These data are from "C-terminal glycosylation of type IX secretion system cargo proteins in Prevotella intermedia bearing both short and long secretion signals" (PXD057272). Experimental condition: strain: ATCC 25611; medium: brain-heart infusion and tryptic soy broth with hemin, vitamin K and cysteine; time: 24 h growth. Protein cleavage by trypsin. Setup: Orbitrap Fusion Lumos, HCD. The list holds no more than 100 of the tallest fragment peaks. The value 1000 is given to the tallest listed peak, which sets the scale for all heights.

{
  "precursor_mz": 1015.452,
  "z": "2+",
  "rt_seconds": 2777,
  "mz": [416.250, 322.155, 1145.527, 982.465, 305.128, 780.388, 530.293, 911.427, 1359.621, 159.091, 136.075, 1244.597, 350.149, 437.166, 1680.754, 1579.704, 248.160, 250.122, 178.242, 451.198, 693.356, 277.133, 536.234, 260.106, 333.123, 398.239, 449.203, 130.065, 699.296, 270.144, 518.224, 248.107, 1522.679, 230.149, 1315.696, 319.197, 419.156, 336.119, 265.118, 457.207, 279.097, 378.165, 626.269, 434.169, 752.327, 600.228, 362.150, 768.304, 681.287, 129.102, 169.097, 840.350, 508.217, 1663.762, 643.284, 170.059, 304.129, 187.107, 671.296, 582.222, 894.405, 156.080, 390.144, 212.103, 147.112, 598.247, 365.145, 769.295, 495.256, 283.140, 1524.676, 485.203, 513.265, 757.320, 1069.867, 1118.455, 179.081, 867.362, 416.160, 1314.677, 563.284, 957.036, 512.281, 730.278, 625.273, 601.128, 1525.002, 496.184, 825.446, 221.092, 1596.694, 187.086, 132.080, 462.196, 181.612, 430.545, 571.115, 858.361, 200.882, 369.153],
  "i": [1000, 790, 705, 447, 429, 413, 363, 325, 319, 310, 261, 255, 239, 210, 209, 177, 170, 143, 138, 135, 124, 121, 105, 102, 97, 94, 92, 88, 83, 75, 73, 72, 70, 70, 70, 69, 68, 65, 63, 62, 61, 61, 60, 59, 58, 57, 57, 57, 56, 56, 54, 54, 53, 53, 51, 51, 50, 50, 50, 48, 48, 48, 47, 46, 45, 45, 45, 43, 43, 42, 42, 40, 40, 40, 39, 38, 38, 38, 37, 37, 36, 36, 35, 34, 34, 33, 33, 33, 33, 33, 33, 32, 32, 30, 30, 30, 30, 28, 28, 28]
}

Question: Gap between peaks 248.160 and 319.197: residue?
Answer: For a gap of 71.037, the match is alanine (A), with residue mass 71.037.

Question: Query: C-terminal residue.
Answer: Lysine, i.e. K.

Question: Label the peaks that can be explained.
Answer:
- y1, 147.112
- y2, 248.160
- y3, 319.197
- y4, 416.250
- y5, 530.293
- y6, 693.356
- y7, 780.388
- y8, 911.427
- y9, 982.465
- y10, 1145.527
- y11, 1244.597
- y12, 1359.621
- y13, 1522.679
- y14, 1579.704
- y15, 1680.754
- b2, 350.149
- b3, 451.198
- b4, 508.217
- y1-H2O, 129.102
- y2-H2O, 230.149
- y4-H2O, 398.239
- y5-H2O, 512.281
- y5-NH3, 513.265
- y8-NH3, 894.405
- b6-H2O, 768.304
- b7-H2O, 867.362
- a2, 322.155
- int(PA), 169.097
- int(NP), 212.103
- int(GY), 221.092
- int(YT), 265.118
- int(PAT), 270.144
- int(YD), 279.097
- int(NPA), 283.140
- int(GYD), 336.119
- int(SYN), 365.145
- int(YDV), 378.165
- int(TGYD), 437.166
- int(DVYA), 449.203
- int(SYNP), 462.196
- int(YTGY), 485.203
- int(MSYN), 496.184
- Imm-Y, 136.075
- Imm-W, 159.091

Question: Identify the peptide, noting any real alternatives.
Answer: WYTGYDVYAMSYNPATK (99%)

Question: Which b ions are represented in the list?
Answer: b2, b3 and b4.

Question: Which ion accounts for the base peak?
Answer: For m/z 416.250, the assignment is y4: the last 4 residues (PATK), charge 1+.

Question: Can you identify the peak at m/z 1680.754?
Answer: Ion y15 is the peak at m/z 1680.754: the last 15 residues (TGYDVYAMSYNPATK), charge 1+.

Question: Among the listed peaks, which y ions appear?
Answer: y1, y2, y3, y4, y5, y6, y7, y8, y9, y10, y11, y12, y13, y14 and y15.